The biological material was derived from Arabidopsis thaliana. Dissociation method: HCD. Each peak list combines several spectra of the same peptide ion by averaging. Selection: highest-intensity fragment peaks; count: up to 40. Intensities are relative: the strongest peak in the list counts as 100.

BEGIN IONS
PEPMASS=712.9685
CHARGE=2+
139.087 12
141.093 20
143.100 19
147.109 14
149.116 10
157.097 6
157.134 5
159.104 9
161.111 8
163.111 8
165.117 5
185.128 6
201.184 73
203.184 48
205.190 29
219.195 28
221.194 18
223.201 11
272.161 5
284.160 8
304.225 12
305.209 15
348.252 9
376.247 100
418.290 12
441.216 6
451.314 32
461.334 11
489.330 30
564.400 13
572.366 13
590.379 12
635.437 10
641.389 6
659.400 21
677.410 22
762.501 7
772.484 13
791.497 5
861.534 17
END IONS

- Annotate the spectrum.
  451.31  y1
564.40  y2
635.44  y3
376.25  b1
489.33  b2
590.38  b3
677.41  b4
861.53  b6
572.37  b3-H2O
659.40  b4-H2O
772.48  b5-H2O
348.25  a1
461.33  a2
157.13  int(LA-CO)
185.13  int(LA)
272.16  int(SLA)
305.21  tag ion

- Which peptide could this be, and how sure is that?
  [iTRAQ8plex]-ALTSLALK[iTRAQ8plex], 99%

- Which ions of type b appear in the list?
  b1, b2, b3, b4 and b6.

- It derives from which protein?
  Large ribosomal subunit protein bL12cz (RPL12A, P36210), residues 145 to 152 (not unique: other genes encoding it, 1).

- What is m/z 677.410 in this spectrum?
  m/z: 677.410 | Ion: b4 | Description: the first 4 residues (ALTS), charge 1+